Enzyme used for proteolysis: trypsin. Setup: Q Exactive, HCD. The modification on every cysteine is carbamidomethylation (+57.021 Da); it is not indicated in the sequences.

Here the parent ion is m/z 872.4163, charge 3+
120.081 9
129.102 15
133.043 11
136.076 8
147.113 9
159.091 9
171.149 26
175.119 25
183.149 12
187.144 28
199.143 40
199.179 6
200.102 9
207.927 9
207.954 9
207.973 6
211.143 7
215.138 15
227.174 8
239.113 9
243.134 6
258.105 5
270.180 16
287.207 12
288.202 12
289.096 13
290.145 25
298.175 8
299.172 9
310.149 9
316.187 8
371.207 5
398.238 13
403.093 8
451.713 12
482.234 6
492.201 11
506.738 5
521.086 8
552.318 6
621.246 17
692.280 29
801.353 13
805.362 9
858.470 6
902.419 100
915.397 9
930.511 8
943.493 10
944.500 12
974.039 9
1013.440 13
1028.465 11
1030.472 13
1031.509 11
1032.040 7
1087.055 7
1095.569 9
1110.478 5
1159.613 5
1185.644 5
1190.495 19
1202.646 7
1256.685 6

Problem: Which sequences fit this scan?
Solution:
#1 VVAQPGPFTWDNLCQPLAESDDR	99%

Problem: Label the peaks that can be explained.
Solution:
imm(F) 120.081
imm(C(cam)) 133.043
imm(W) 159.091
a(2) 171.149
y(1) 175.119
internal PL-CO 183.149
b(2) 199.143
internal AQ 200.102
internal PL 211.143
b(3) 270.180
internal CQ 289.096
y(2) 290.145
internal VAQ 299.172
b(4) 398.238
y(8) 2+ 451.713
y(4) 492.201
y(9)-H2O 2+ 506.738
b(6) 552.318
y(5) 621.246
y(6) 692.280
y(7) 805.362
y(8) 902.419
y(9)-NH3 1013.440
y(9) 1030.472
y(10) 1190.495

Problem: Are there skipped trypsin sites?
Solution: None were missed.

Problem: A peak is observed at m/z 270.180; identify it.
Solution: That peak, m/z 270.180, is b(3): the first 3 residues (VVA), charge 1+.